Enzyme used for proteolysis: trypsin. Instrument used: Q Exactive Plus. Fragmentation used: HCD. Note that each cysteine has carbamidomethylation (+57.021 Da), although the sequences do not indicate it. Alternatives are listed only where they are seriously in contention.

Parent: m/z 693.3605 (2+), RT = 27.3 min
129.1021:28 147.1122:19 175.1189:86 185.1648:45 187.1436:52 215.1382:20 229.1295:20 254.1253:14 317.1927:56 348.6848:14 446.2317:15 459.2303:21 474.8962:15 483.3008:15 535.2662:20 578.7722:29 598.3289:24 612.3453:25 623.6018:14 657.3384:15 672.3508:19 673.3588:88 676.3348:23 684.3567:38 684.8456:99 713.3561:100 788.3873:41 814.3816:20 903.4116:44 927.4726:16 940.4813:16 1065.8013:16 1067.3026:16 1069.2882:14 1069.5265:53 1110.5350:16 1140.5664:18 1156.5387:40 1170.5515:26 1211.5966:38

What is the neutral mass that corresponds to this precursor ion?
In daltons, 1384.706, from (m/z − 1.00728) × 2.

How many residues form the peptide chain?
Length: 12 residues.

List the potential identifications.
- IVNRDDVQEAAR (prob. 0.99)

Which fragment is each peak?
y1: 175.1189
a2: 185.1648
y2-NH3: 229.1295
y3: 317.1927
y4: 446.2317
b4: 483.3008
b9 2+: 535.2662
y10-NH3 2+: 578.7722
b5: 598.3289
y6: 673.3588
parent-H2O 2+: 684.3567
parent-NH3 2+: 684.8456
b6: 713.3561
y7: 788.3873
y8: 903.4116
b8: 940.4813
b9: 1069.5265
b10: 1140.5664
y10-NH3: 1156.5387
b11: 1211.5966

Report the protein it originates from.
Glucose-1-phosphate adenylyltransferase (AXG93_4368s1940, A0A176VY49), residues 631 to 642 (other genes whose proteins hold it: 1).

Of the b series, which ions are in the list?
b4, b5, b6, b8, b9, b10 and b11.

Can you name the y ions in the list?
y1, y3, y4, y6, y7 and y8.